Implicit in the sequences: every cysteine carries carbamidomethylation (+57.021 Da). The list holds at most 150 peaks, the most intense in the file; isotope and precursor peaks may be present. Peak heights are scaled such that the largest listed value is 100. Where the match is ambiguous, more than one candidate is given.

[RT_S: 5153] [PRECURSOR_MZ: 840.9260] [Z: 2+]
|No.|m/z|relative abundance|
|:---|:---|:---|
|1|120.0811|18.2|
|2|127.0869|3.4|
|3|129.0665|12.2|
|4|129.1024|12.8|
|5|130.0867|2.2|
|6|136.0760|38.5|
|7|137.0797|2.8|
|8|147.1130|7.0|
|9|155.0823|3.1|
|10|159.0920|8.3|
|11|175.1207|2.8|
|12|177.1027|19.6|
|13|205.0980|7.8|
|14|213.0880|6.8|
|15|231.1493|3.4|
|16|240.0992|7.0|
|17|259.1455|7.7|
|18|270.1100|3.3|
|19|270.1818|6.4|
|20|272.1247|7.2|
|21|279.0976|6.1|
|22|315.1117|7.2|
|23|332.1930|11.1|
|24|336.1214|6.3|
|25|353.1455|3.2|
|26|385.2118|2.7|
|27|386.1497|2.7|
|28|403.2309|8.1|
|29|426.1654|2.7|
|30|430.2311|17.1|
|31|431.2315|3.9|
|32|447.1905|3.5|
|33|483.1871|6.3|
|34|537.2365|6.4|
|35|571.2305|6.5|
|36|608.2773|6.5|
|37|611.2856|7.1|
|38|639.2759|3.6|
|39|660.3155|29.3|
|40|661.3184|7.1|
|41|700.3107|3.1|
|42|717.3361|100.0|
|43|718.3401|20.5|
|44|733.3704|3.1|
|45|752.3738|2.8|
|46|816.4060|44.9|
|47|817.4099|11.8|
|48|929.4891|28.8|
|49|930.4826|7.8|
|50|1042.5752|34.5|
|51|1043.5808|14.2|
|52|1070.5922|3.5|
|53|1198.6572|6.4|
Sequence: GFYDGVLLVGPCAGQK [99%]
Molecular formula: C76H117N19O22S; Monoisotopic mass: 1679.8341 Da; Precursor error: +2.0 ppm; Intensity explained: 83%; Bond coverage: 10 of 15; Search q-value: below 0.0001; Order taken from the database: G1-F2, Y3-D4, G5-V6, P11-C12, G14-Q15
Assigned peaks: Imm-F 120.0811; int GP-CO 127.0869; int AG 129.0665; y1-H2O 129.1024; y1-NH3 130.0867; Imm-Y 136.0760; Imm-Y 13C 137.0797; y1 147.1130; int GP 155.0823; a2 177.1027; b2 205.0980; int GVL 270.1818; int DGV 272.1247; int YD 279.0976; int GPC 315.1117; y3 332.1930; int YDG 336.1214; int DGVL 385.2118; int GPCA 386.1497; y4 403.2309; int FYD 426.1654; b4 483.1871; a6 611.2856; b6 639.2759; y6 660.3155; y6 13C 661.3184; y7-NH3 700.3107; y7 717.3361; y7 13C 718.3401; y8 816.4060; y8 13C 817.4099; y9 929.4891; y10 1042.5752; y10 13C 1043.5808; y12 1198.6572

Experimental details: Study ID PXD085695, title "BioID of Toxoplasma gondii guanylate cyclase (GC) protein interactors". Species of origin: Toxoplasma gondii RH. Recorded for this sample: strain: RH; material: tachyzoites (purified from human foreskin fibroblasts); treatment: biotin 160 µM; time: 18 h; medium: D10 medium on human foreskin fibroblasts; extract: streptavidin pull-down of biotinylated proteins, on-bead trypsin digest. Digestion: trypsin. Instrument | Q Exactive.